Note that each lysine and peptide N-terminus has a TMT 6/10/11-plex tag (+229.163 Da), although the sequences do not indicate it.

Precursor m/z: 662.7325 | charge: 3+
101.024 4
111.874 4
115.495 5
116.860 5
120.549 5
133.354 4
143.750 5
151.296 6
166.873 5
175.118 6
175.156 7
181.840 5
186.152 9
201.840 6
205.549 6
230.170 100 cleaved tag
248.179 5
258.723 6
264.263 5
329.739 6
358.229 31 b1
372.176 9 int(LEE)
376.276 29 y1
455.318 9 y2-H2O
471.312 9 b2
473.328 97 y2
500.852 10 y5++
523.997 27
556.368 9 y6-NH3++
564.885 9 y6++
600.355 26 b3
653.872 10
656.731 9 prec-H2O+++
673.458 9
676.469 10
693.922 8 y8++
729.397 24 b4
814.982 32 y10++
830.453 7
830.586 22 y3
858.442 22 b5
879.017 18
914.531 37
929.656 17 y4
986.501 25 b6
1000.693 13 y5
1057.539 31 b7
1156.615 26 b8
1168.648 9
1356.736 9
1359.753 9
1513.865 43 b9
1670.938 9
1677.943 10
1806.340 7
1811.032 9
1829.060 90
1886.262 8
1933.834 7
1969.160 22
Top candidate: QLEEEQAVKPK - 99%
Mods: only the fixed ones; Calculated mass: 1985.1766 Da; Mass error: -0.5 ppm; Bond coverage: 10 of 10; Stretches of unproven order: none

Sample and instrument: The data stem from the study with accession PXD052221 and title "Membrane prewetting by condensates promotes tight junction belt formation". The sample was obtained from Canis lupus familiaris. Recorded for this sample: strain: MDCK-II. Protease used: trypsin. Instrument = Orbitrap Fusion Lumos.